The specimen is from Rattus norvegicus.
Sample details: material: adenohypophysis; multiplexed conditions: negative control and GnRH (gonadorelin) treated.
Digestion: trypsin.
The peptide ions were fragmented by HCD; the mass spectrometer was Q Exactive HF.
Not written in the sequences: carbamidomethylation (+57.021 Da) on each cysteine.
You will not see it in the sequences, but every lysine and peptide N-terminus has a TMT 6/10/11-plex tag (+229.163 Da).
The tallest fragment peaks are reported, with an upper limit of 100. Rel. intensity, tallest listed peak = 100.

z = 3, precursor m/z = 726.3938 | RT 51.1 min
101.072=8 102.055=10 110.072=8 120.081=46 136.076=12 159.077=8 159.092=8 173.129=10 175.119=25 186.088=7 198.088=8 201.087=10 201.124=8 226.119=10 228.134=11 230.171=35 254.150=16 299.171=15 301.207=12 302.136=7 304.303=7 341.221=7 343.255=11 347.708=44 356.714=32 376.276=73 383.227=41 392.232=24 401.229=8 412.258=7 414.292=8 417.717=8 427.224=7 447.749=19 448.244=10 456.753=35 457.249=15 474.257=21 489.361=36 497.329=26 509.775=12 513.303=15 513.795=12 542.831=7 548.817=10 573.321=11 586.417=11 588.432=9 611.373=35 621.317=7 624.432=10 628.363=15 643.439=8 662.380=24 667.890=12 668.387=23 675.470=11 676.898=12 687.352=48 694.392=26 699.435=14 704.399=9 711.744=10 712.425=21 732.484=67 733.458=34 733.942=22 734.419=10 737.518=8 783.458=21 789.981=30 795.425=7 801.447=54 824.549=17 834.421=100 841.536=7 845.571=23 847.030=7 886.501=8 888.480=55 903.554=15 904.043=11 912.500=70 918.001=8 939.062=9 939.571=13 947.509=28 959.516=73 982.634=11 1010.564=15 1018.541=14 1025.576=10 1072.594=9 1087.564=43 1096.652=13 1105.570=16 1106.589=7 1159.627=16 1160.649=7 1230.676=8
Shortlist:
* QVDDFLASIASPSTEVLR (0.99)
Formula: C93[13C]4H158N23[15N]O32
Monoisotopic mass: 2176.1579 Da
Precursor mass error: +0.8 ppm
Bonds covered: 10 of 17
Neutral mass: 2176.160 Da
Order not fixed by the main ion series: Q1-D4, S13-L17
Fragment ions: 101.072 = Imm-Q, 102.055 = Imm-E, 120.081 = Imm-F, 175.119 = y1, 230.171 = tag ion, 401.229 = y7^2, 687.352 = b4, 704.399 = y6, 801.447 = y7, 834.421 = b5, 888.480 = y8, 947.509 = b6, 959.516 = y9, 1018.541 = b7, 1072.594 = y10, 1087.564 = b8-18, 1105.570 = b8, 1159.627 = y11, 1230.676 = y12
Probable second peptide in the scan: APVNTAELANLLIQQNHIGSVIK/4 at m/z 726.18, with 376.276 = y1, 489.361 = y2, 497.329 = b3, 588.432 = y3, 611.373 = b4, 712.425 = b5, 732.484 = y5, 783.458 = b6, 845.571 = y6, 912.500 = b7